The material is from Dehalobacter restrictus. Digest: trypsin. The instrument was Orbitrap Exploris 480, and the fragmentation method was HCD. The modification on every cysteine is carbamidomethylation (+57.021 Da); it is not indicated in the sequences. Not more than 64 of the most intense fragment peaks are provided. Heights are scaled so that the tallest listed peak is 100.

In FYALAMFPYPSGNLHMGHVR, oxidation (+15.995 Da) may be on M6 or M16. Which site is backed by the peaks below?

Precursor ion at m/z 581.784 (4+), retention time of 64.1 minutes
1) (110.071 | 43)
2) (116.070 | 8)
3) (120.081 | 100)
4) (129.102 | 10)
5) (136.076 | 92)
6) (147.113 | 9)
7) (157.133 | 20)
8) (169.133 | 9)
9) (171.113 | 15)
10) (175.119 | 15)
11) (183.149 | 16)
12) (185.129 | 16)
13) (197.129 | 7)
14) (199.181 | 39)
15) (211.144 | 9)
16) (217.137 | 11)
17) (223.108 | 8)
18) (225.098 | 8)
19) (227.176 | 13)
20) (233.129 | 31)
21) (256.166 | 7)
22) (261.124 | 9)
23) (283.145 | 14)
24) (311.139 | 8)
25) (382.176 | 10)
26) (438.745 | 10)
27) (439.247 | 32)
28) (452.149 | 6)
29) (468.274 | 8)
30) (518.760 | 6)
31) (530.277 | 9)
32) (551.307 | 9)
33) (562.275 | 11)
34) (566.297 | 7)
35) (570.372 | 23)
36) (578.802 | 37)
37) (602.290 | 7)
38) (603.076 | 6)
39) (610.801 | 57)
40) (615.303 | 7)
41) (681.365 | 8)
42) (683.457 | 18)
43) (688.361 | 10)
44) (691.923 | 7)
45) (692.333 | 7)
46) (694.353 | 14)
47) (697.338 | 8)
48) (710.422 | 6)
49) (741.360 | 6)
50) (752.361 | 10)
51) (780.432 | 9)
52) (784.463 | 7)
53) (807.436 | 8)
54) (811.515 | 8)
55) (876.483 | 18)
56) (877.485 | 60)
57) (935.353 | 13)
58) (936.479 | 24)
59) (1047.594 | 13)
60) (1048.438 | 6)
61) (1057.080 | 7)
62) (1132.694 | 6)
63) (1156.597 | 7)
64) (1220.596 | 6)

So it is M16: FYALAMFPYPSGNLHM(+15.99)GHVR. Ion evidence (y_10++ at 562.275, y_11++ at 610.801 and y_6+ at 752.361) fits M16, not M6.

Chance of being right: 99%
Fragment ions:
110.071 Imm-H
120.081 Imm-F
136.076 Imm-Y
175.119 y_1+
256.166 int ALA
283.145 a_2+
311.139 b_2+
382.176 b_3+
518.760 y_9++
530.277 y_10-CH4SO++
551.307 y_5-CH4SO+
562.275 y_10++
566.297 b_5+
578.802 y_11-CH4SO++
602.290 y_11-NH3++
610.801 y_11++
615.303 y_5+
688.361 y_6-CH4SO+
692.333 y_12++
697.338 b_6+
752.361 y_6+
1156.597 y_11-CH4SO+
1220.596 y_11+